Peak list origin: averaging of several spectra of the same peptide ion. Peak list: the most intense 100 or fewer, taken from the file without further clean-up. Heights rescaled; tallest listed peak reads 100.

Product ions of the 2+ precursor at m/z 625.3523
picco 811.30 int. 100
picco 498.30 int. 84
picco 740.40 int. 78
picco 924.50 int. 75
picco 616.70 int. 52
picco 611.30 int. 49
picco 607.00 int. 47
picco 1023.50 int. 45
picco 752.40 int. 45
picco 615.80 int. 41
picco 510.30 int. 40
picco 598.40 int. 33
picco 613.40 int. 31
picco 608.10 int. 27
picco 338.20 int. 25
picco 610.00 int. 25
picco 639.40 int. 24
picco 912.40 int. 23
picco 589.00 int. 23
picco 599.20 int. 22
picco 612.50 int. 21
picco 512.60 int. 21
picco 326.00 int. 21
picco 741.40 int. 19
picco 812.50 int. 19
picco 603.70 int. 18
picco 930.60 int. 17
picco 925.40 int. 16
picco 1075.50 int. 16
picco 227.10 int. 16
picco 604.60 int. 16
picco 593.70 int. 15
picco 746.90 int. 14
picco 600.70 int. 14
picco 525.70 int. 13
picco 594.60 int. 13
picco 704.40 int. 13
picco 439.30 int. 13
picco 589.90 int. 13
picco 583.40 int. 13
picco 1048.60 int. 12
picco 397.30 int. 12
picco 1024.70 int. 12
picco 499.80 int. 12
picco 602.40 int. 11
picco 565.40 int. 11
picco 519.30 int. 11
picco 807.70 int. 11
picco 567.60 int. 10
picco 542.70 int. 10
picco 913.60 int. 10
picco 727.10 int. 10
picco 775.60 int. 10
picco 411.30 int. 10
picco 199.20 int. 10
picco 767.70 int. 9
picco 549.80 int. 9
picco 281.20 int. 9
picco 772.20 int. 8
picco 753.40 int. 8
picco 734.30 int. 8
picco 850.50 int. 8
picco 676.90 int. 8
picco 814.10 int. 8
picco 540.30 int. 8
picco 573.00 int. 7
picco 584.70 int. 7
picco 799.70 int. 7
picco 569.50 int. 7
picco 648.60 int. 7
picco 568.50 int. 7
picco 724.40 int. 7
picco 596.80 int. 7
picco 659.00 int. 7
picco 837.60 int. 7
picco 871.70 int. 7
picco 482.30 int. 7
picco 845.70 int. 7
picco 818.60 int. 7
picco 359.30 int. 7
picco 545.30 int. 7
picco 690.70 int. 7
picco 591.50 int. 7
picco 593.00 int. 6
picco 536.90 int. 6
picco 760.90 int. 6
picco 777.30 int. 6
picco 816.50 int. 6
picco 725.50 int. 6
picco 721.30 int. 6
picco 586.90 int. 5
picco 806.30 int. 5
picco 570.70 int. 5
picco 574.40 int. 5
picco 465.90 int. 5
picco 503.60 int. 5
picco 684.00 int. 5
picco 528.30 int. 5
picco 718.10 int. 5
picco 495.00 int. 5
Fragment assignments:
- y2 +YR, 338.20
- y3 +C(+57.02), 498.30
- y4 +L, 611.30
- y5 +E, 740.40
- y6 +A, 811.30
- y7 +L, 924.50
- y8 +V, 1023.50
- b2 +LL, 227.10
- b4 +VL, 439.30
- b5 +A, 510.30
- b6 +E, 639.40
- b7 +L, 752.40
- b8 +C(+57.02), 912.40
- b9 +Y, 1075.50
- a2, 199.20
- a4, 411.30
- precursor-H2O++, 616.70
- y5 isotope, 741.40
- b7 isotope, 753.40
- b8 isotope, 913.60
- y7 isotope, 925.40
- y8 isotope, 1024.70
Hits: {"LLVLAELC(+57.02)YR": "near certain, 99%"}
Modifications: carbamidomethylation on C8 | Calculated mass: 1248.6900 Da | Explained intensity: 46% | Taxon: Schizosaccharomyces pombe | Residues the ladder does not order: none

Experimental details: Taxonomy: Schizosaccharomyces pombe. Spectra were acquired by CID fragmentation. Fragment m/z values are accurate only to about 0.5.